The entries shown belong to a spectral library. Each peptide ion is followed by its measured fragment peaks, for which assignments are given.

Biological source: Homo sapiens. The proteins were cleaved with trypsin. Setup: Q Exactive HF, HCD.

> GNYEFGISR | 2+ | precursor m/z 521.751
(74.0607) 39
(84.0451) 90 = immonium E-H2O
(84.0816) 164
(86.0971) 999 = immonium L/I
(101.0713) 32
(102.0550) 32 = immonium E
(110.0716) 31
(120.0812) 282 = immonium F
(127.0501) 80
(129.1024) 151
(130.0864) 48
(136.0759) 488 = immonium Y
(147.1130) 90
(149.0452) 29
(155.0448) 36 = b2-NH3
(158.0924) 35 = y1-NH3
(167.0566) 28
(171.1134) 35 = internal GI
(172.0725) 205 = b2
(175.1196) 188 = y1
(185.1653) 54
(199.1806) 320
(201.1238) 38 = internal IS
(227.1765) 55
(244.1656) 107
(262.1510) 55 = y2
(265.1206) 31 = internal YE-CO
(283.1448) 31
(286.1382) 35
(290.1143) 120
(293.1138) 50 = internal YE
(299.0633) 90
(301.0606) 42
(432.2578) 189 = y4
(485.2792) 31
(579.3271) 425 = y5
(690.3497) 29
(708.3667) 138 = y6
(815.4156) 184
(816.4295) 96
(871.4282) 45 = y7
(1083.7104) 30
Certainty: 99%